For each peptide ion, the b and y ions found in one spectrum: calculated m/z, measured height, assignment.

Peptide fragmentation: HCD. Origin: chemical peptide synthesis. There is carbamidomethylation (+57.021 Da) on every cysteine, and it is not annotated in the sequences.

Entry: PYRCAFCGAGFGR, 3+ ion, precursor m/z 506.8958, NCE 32
175.1190	52	y1
324.6497	27	b5++
398.1840	7	b6++
436.2303	63	y4
507.2674	78	y5
564.2889	100	y6
629.7820	26	y11++
648.2922	30	b5
711.3137	61	y12++
724.3195	65	y7
795.3607	44	b6
871.3879	11	y8

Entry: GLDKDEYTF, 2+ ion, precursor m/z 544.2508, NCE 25
166.0863	100	y1
171.1128	14	b2
267.1339	49	y2
411.1874	3	b7++
461.7113	17	b8++
529.2617	4	b5
658.3043	20	b6
802.3618	4	y6
821.3676	79	b7
917.3887	32	y7
922.4153	78	b8

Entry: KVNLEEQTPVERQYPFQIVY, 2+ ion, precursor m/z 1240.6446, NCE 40
182.0812	52	y1
228.1707	65	b2
281.1496	43	y2
342.2136	100	b3
455.2976	76	b4
584.3402	72	b5
712.3806	18	b12++
713.3828	54	b6
766.4134	23	y6
820.4276	21	y13++
841.4414	31	b7
857.9416	27	b14++
906.4680	25	b15++
929.4767	21	y7
942.4891	42	b8
1213.6365	64	y9
1538.8002	40	y12

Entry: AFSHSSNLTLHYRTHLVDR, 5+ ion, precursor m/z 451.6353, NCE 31
175.1190	37	y1
219.1128	7	b2
389.2143	16	y3
399.5476	46	y9+++
437.2423	10	y10+++
448.7567	7	y7++
470.9249	17	y11+++
502.2984	11	y4
508.6196	6	y12+++
530.2883	59	y8++
546.6339	3	y13+++
575.6445	6	y14+++
598.8178	100	y9++
604.6552	26	y15+++
650.3416	13	y16+++
655.3598	66	y10++
705.8837	56	y11++
740.4050	2	y6
762.4257	11	y12++
819.4471	12	y13++
862.9632	4	y14++
906.4792	7	y15++

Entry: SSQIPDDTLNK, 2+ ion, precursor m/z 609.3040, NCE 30
147.1128	17	y1
175.0713	4	b2
261.1557	3	y2
303.1299	26	b3
401.7007	9	y7++
416.2140	12	b4
475.2875	4	y4
513.2667	4	b5
705.3414	5	y6
802.3941	100	y7
915.4782	15	y8

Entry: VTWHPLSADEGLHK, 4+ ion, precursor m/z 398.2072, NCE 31
147.1128	100	y1
201.1234	21	b2
227.6423	12	y4++
284.1717	69	y2
349.6770	9	y6++
401.8754	14	y11+++
454.2773	56	y4
533.7800	37	y10++
583.3198	44	y5
602.3094	10	y11++
621.3143	18	b5
698.3468	60	y6
722.3544	11	b13++
769.3839	31	y7
856.4159	88	y8
969.5000	19	y9
1066.5527	25	y10

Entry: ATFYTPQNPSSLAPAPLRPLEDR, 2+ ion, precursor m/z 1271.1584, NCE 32
175.1190	100	y1
290.1459	37	y2
320.1605	13	b3
483.2238	9	b4
584.2715	12	b5
629.3253	30	y5
809.9492	23	y15++
866.9706	11	y16++
923.4258	7	b8
979.5264	51	y18++
1030.0502	12	y19++

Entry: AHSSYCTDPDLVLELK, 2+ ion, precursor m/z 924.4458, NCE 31
147.1128	12	y1
209.1033	100	b2
260.1969	22	y2
296.1353	28	b3
383.1674	7	b4
389.2395	7	y3
502.3235	22	y4
546.2307	6	b5
567.7115	4	b10++
601.3920	10	y5
624.2535	11	b11++
673.7877	5	b12++
706.2614	9	b6
714.4760	12	y6
888.9273	11	y15++
922.3359	29	b8
926.5557	57	y8
1041.5826	8	y9
1134.4156	18	b10
1142.6304	8	y10
1247.4998	20	b11
1302.6610	14	y11
1346.5681	16	b12
1459.6522	6	b13
1465.7244	10	y12
1552.7563	12	y13
1588.6948	10	b14
1639.7883	30	y14

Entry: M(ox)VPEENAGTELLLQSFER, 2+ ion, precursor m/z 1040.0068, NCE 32
175.1190	15	y1
247.1111	20	b2
304.1616	8	y2
538.2620	37	y4
666.3206	33	y5
779.4046	54	y6
892.4887	44	y7
916.9549	60	y16++
1005.5728	41	y8
1134.6154	32	y9
1235.6631	34	y10
1292.6844	100	y11
1363.7216	46	y12
1477.7645	49	y13
1832.9025	85	y16

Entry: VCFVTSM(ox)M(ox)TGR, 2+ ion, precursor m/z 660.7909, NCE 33
175.1190	30	y1
232.1404	10	y2
260.1064	100	b2
333.1881	8	y3
407.1747	53	b3
408.1729	9	y7++
480.2235	7	y4
627.2589	10	y5
714.2909	27	y6
815.3386	59	y7
914.4070	31	y8
1061.4755	36	y9

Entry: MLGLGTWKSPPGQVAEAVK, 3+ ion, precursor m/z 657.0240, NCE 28
147.1128	23	y1
159.1128	6	y3++
245.1318	38	b2
246.1812	5	y2
302.1533	41	b3
317.2183	5	y3
415.2374	6	b4
472.2588	5	b5
498.2797	47	y10++
517.2980	10	y5
541.7957	6	y11++
584.8128	4	b11++
605.8431	8	y12++
613.3235	5	b12++
616.3665	8	y6
698.8828	7	y13++
749.4066	18	y14++
762.4056	15	b15++
777.9174	43	y15++
801.4465	10	y8
834.4594	10	y16++
862.9702	100	y17++
898.4993	23	y9
919.5121	25	y18++
974.5128	16	b9
995.5520	34	y10
1082.5841	25	y11

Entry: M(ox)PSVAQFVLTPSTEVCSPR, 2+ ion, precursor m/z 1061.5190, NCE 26
272.1717	4	y2
431.1959	10	b4
502.2330	11	b5
519.2344	3	y4
618.3028	4	y5
630.2916	14	b6
777.3600	18	b7
876.4284	25	b8
989.5125	17	b9
1032.4779	100	y9
1090.5602	24	b10
1133.5255	47	y10
1246.6096	51	y11
1345.6780	32	y12
1492.7465	12	y13

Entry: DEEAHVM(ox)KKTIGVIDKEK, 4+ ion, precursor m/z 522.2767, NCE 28
147.1128	7	y1
202.6288	1	y3++
245.0768	35	b2
260.1423	2	y4++
276.1554	3	y2
316.6843	16	y5++
366.2185	2	y6++
374.1194	6	b3
394.7292	3	y7++
404.2504	8	y3
445.1565	1	b4
451.2713	1	y8++
469.2743	2	y12+++
485.5818	6	b13+++
501.7951	7	y9++
502.2971	8	y13+++
519.2773	34	y4
523.2765	2	b14+++
542.7582	2	b9++
547.9834	15	y14+++
565.8426	3	y10++
571.6624	31	y15+++
582.2155	2	b5
614.6766	100	y16+++
632.3614	20	y5
647.3313	7	b17+++
649.8241	2	b11++
657.6909	11	y17+++
678.3348	6	b12++
703.4078	2	y12++
727.8690	26	b13++
731.4298	2	y6
752.9420	3	y13++
784.4111	3	b14++
788.4512	8	y7
841.9246	2	b15++
901.5353	2	y8
1002.5830	2	y9

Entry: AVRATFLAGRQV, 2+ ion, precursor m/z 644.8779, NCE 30
171.1128	12	b2
246.1448	7	y2
327.2139	30	b3
398.2510	6	b4
459.2674	12	y4
499.2987	6	b5
522.3091	100	b10++
530.3045	18	y5
559.8251	8	y10++
586.3384	33	b11++
643.3886	16	y6
759.4512	29	b7
790.4570	18	y7
830.4883	22	b8
887.5098	10	b9
891.5047	17	y8
962.5418	42	y9